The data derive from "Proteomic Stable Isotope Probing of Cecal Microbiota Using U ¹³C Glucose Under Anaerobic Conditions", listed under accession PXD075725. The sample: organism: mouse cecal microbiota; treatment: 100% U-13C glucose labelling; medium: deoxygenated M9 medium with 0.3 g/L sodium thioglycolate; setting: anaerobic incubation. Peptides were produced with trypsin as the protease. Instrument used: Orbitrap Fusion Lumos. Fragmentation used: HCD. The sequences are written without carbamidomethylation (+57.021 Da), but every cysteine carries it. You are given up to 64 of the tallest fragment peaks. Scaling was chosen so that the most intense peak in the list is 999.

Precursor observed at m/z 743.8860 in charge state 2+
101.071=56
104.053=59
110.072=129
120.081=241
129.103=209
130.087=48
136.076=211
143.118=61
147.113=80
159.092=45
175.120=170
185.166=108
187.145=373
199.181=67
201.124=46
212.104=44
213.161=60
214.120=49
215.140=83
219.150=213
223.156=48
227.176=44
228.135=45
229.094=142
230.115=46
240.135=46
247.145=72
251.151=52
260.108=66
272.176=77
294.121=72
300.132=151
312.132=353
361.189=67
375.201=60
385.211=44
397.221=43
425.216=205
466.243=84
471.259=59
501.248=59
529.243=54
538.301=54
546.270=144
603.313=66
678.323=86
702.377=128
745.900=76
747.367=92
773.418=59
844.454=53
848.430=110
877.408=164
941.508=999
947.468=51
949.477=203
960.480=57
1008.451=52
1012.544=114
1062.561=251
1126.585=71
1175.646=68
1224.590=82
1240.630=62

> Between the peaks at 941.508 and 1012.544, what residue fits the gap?
The gap equals 71.036 and corresponds to alanine (A), which has a residue mass of 71.037.

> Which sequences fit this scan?
FVNNAPAAVVEAER, near certain

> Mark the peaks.
| m/z | ion |
|---|---|
| 120.081 | Imm-F |
| 175.120 | y1 |
| 219.150 | a2 |
| 240.135 | int. APA |
| 247.145 | b2 |
| 300.132 | int. NNA |
| 361.189 | b3 |
| 375.201 | y3 |
| 471.259 | y9(2+) |
| 529.243 | b5-NH3 |
| 546.270 | b5 |
| 603.313 | y5 |
| 702.377 | y6 |
| 773.418 | y7 |
| 844.454 | y8 |
| 941.508 | y9 |
| 1012.544 | y10 |
| 1126.585 | y11 |
| 1240.630 | y12 |

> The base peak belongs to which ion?
m/z 941.508 is y9: the last 9 residues (PAAVVEAER), charge 1+.

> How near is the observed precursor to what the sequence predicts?
Theory gives m/z 743.8861; the error is then -0.1 ppm.

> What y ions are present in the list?
y1, y3, y5, y6, y7, y8, y9, y10, y11 and y12.